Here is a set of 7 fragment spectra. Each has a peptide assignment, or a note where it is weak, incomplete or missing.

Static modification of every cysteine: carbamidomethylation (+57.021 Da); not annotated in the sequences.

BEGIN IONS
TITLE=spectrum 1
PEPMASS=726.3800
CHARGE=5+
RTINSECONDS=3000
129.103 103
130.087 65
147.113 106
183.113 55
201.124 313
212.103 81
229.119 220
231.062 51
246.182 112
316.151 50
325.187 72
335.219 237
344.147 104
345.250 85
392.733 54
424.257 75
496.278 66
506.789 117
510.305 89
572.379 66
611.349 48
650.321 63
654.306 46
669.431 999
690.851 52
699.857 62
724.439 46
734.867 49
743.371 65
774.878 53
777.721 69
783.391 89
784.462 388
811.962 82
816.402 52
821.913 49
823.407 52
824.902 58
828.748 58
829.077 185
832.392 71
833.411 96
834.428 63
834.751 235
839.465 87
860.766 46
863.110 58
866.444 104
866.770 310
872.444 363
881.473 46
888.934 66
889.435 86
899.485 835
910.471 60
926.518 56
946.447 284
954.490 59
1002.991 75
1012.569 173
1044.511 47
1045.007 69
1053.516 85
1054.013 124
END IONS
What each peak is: 147.11 -> y1 +K, 246.18 -> y2 +V, 345.25 -> y3 +V, 572.38 -> y5 +NL, 669.43 -> y6 +P, 335.22 -> y6^2+, 784.46 -> y7 +D, 392.73 -> y7^2+, 899.49 -> y8 +D, 1012.57 -> y9 +L, 506.79 -> y9^2+, 811.96 -> y15^2+, 229.12 -> b2 +DI, 316.15 -> b3 +S, 650.32 -> b11^2+, 699.86 -> b12^2+ +V, 743.37 -> b13^2+ +S, 824.90 -> b14^2+ +Y, 888.93 -> b15^2+ +Q, 946.45 -> b16^2+ +D, 1002.99 -> b17^2+ +L, 1053.52 -> b18^2+ +T, 783.39 -> b20^3+ +KN, 834.75 -> b22^3+ +PG, 872.44 -> b23^3+ +L, 129.10 -> y1-H2O, 130.09 -> y1-NH3, 881.47 -> y8-H2O, 690.85 -> b12-H2O^2+, 1044.51 -> b18-H2O^2+, 1045.01 -> b18-NH3^2+, 201.12 -> a2, 212.10 -> int NP, 231.06 -> int DD, 325.19 -> int PNL, 344.15 -> int LDD, 424.26 -> int PNLV, 496.28 -> int PGLLD, 889.44 -> b15^2+ isotope, 1054.01 -> b18^2+ isotope
Peptide matches:
1) DISLEKFNQHSVSYQDLTKNPGLLDDPNLVVK selected as M+1 [good]

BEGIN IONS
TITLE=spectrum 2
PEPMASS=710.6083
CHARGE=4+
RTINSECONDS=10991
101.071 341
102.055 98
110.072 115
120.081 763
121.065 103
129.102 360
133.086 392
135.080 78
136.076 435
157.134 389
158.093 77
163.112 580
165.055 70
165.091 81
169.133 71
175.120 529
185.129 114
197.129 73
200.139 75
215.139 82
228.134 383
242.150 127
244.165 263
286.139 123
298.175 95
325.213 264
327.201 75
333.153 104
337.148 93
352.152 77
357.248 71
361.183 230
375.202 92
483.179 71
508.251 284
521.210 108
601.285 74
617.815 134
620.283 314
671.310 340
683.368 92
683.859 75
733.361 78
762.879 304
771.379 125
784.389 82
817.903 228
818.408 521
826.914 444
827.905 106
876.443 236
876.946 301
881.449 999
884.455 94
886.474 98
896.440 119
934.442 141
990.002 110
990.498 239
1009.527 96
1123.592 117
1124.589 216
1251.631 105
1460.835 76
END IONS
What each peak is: 175.12 -> y1 +R, 361.18 -> y3 +AD, 508.25 -> y4 +F, 671.31 -> y5 +Y, 784.39 -> y6 +L, 881.45 -> y7 +P, 1009.53 -> y8 +K, 1123.59 -> y9 +N, 375.20 -> y9^3+, 1251.63 -> y10 +Q, 762.88 -> y12^2+ +CI, 826.91 -> y13^2+ +Q, 876.44 -> y14^2+ +V, 990.50 -> y16^2+ +N[Deamidated]L, 286.14 -> b3 +GDL, 158.09 -> y1-NH3, 617.82 -> y10-NH3^2+, 817.90 -> y13-H2O^2+, 818.41 -> y13-NH3^2+, 200.14 -> int VQ-CO, 228.13 -> int VQ, 242.15 -> int IQ, 333.15 -> int NAF, 101.07 -> imm Q, 102.06 -> imm E, 120.08 -> imm F, 136.08 -> imm Y, 876.95 -> y14^2+ isotope
Peptide matches:
1) GDLENAFLN[Deamidated]LVQCIQNKPLYFADR [fair]
2) GDLEN[Deamidated]AFLNLVQCIQNKPLYFADR [speculative]
Same sequence; the site is what is uncertain.

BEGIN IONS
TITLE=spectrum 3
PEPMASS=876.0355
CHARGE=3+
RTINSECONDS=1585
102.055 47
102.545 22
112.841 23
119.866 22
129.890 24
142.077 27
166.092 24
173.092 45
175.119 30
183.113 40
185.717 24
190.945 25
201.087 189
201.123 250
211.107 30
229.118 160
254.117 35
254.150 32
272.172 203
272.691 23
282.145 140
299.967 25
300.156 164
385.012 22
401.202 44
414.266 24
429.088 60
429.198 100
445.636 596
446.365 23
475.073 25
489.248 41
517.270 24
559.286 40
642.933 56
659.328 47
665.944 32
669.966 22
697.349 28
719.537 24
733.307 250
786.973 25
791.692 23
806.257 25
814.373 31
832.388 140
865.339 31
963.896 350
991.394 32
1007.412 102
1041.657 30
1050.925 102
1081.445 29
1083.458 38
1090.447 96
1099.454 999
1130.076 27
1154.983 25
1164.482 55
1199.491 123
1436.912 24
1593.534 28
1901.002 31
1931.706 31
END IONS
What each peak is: 175.12 -> y1 +R, 272.17 -> y2 +P, 559.29 -> y5 +SAE, 963.90 -> y16^2+, 1007.41 -> y17^2+ +S, 1050.93 -> y18^2+ +S, 1099.45 -> y19^2+ +P, 1199.49 -> y21^2+ +AE, 229.12 -> b2 +EV, 300.16 -> b3 +A, 429.20 -> b4 +E, 1090.45 -> y19-H2O^2+, 211.11 -> b2-H2O, 282.15 -> b3-H2O, 102.06 -> a1, 201.12 -> a2, 401.20 -> a4, 173.09 -> int AE-CO, 201.09 -> int AE
Peptide matches:
1) EVAEPSSPTEEEEEEEEHSAEPR [good]

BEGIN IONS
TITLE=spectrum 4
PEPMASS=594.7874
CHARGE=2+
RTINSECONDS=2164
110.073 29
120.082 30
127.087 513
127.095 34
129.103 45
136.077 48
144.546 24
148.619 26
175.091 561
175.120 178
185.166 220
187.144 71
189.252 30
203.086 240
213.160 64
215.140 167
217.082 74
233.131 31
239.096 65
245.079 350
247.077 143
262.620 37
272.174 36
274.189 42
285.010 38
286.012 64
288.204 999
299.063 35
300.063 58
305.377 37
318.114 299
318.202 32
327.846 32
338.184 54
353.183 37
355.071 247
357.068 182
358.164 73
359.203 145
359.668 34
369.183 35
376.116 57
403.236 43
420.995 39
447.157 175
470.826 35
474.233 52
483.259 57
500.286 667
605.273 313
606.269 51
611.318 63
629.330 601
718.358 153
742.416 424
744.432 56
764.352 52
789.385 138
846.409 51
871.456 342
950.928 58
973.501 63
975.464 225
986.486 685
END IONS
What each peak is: 175.12 -> y1 +R, 288.20 -> y2 +L, 403.24 -> y3 +D, 500.29 -> y4 +P, 629.33 -> y5 +Q[Deamidated], 742.42 -> y6 +I, 871.46 -> y7 +E, 986.49 -> y8 +D, 203.09 -> b2 +AM, 318.11 -> b3 +D, 447.16 -> b4 +E, 483.26 -> y4-NH3, 611.32 -> y5-H2O, 175.09 -> a2, 217.08 -> int DE-CO, 245.08 -> int DE, 247.08 -> int MD, 358.16 -> int DEI, 376.12 -> int MDE
Peptide matches:
1) AMDEIQ[Deamidated]PDLR [firm]

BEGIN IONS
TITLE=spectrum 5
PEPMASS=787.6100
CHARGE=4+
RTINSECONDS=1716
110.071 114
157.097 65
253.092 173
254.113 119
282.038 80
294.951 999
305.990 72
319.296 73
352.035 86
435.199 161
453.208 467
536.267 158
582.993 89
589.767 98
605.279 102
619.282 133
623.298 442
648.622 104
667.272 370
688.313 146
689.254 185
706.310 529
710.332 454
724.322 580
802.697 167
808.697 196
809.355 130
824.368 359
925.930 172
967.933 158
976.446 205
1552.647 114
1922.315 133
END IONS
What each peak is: 536.27 -> y6, 623.30 -> y7 +S, 710.33 -> y8 +S, 824.37 -> y9 +N, 253.09 -> b2 +HD, 453.21 -> b4 +SL, 724.32 -> b7 +PSS, 605.28 -> y7-H2O, 435.20 -> b4-H2O, 619.28 -> b6-H2O, 706.31 -> b7-H2O, 157.10 -> int VG, 110.07 -> imm H
Peptide matches:
1) HDSLPSSPSSSNTVGVHSSSPSSTNSSSGSTGK selected as M+1 [tentative]

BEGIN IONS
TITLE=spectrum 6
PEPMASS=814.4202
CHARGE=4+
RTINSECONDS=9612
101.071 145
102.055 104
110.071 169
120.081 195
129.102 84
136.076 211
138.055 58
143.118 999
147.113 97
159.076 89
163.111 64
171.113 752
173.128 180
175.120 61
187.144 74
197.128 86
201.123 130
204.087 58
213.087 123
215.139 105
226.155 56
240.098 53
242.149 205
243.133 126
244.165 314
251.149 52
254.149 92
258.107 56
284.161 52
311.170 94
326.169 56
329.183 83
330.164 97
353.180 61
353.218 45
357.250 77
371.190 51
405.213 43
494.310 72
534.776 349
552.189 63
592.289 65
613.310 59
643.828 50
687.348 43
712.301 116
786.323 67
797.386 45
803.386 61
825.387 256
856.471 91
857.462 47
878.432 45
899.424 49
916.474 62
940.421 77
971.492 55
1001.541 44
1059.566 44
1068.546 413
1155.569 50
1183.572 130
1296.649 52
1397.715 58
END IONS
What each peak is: 147.11 -> y1 +K, 244.17 -> y2 +P, 357.25 -> y3 +L, 494.31 -> y4 +H, 856.47 -> y7 +SFQ, 971.49 -> y8 +D, 1068.55 -> y9 +P, 534.78 -> y9^2+, 1183.57 -> y10 +D, 592.29 -> y10^2+, 1296.65 -> y11 +L, 1397.72 -> y12 +T, 171.11 -> b2 +GL, 242.15 -> b3 +A, 329.18 -> b4 +S, 129.10 -> y1-H2O, 226.16 -> y2-H2O, 311.17 -> b4-H2O, 143.12 -> a2, 159.08 -> int AS, 173.13 -> int SL-CO, 187.14 -> int TL-CO, 197.13 -> int TL-H2O, 201.12 -> int SL, 213.09 -> int DP, 215.14 -> int TL, 240.10 -> int EQ-H2O, 243.13 -> int LE, 251.15 -> int LH, 258.11 -> int EQ, 326.17 -> int LDP, 330.16 -> int SLE, 353.18 -> int LEQ-H2O, 371.19 -> int LEQ, 405.21 -> int QLY, 712.30 -> int PDSFQH, 101.07 -> imm Q, 102.06 -> imm E, 110.07 -> imm H, 120.08 -> imm F, 136.08 -> imm Y
Peptide matches:
1) GLASLEQLYLHFNQIETLDPDSFQHLPK selected as M+1 [good]

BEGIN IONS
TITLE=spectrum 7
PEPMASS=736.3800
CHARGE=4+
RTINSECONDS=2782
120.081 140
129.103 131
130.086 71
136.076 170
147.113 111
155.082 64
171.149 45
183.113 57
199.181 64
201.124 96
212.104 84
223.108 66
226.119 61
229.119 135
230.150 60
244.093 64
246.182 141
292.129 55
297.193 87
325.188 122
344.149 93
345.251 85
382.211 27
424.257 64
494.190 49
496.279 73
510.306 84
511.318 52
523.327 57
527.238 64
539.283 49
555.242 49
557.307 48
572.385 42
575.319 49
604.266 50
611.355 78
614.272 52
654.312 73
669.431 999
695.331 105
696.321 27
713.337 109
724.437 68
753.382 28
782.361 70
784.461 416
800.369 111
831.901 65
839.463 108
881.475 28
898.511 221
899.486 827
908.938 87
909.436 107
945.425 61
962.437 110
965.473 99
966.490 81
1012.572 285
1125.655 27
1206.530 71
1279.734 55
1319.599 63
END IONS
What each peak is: 147.11 -> y1 +K, 246.18 -> y2 +V, 345.25 -> y3 +V, 572.39 -> y5 +NL, 669.43 -> y6 +P, 784.46 -> y7 +D, 899.49 -> y8 +D, 1012.57 -> y9 +L, 1125.66 -> y10 +L, 1279.73 -> y12 +PG, 527.24 -> b4, 614.27 -> b5 +S, 713.34 -> b6 +V, 800.37 -> b7 +S, 1206.53 -> b10 +YQD, 1319.60 -> b11 +L, 831.90 -> b14^2+ +TKN, 908.94 -> b16^2+ +PG, 965.47 -> b17^2+ +L, 129.10 -> y1-H2O, 130.09 -> y1-NH3, 881.48 -> y8-H2O, 695.33 -> b6-H2O, 696.32 -> b6-NH3, 782.36 -> b7-H2O, 945.43 -> b8-H2O, 155.08 -> int PG, 201.12 -> int DL-CO, 212.10 -> int NP, 229.12 -> int DL, 230.15 -> int TK, 244.09 -> int QD, 292.13 -> int YQ, 325.19 -> int PNL, 344.15 -> int LDD, 382.21 -> int NPGL, 424.26 -> int PNLV, 494.19 -> int SYQD, 496.28 -> int PGLLD, 523.33 -> int PNLVV, 120.08 -> imm F, 136.08 -> imm Y, 909.44 -> b16^2+ isotope
Peptide matches:
1) FNQHSVSYQDLTKNPGLLDDPNLVVK selected as M+1 [good]

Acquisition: The sample under study is from Homo sapiens. For digestion, trypsin was used. Fragmentation by HCD.